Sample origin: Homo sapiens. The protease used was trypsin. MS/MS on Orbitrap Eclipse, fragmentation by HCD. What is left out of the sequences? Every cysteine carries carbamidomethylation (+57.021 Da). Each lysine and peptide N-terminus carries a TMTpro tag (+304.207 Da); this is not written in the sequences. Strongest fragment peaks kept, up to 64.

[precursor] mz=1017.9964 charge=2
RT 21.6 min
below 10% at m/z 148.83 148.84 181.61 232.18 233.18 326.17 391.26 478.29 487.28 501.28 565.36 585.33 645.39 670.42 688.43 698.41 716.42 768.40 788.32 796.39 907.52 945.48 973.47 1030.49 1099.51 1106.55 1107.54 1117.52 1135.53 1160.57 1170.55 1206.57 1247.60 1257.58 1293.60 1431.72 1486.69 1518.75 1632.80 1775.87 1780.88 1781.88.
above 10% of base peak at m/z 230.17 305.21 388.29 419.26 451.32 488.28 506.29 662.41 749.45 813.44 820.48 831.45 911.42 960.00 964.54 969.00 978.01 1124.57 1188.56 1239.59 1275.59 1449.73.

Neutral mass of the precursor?
Result 2033.978 Da; calc: (m/z − 1.00728) × 2.

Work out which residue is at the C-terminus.
Lysine (K).

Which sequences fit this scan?
NS[Phospho]PLDCGSASPNK, 99%

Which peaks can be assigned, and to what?
tag ion = 305.21, internal-PLD = 326.17, a1 = 391.26, b1 = 419.26, y1 = 451.32, b2-H3PO4 = 488.28, y2 = 565.36, b3-H3PO4 = 585.33, y3-NH3 = 645.39, y3 = 662.41, b4-H3PO4 = 698.41, y4 = 749.45, a4 = 768.40, b4 = 796.39, b5-H3PO4 = 813.44, y5 = 820.48, y6 = 907.52, b5 = 911.42, y7 = 964.54, precursor-H3PO4++ = 969.00, b6-H3PO4 = 973.47, b7-H3PO4 = 1030.49, y8-H2O = 1106.55, y8-NH3 = 1107.54, b8-H3PO4 = 1117.52, y8 = 1124.57, b9-H3PO4 = 1188.56, y9 = 1239.59, b10-H3PO4 = 1275.59, y11-H2O = 1431.72, y11 = 1449.73, b12-H3PO4 = 1486.69, y12-H3PO4 = 1518.75

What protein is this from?
Ankyrin repeat domain-containing protein 17 (ANKRD17, O75179), residues 2058 to 2070.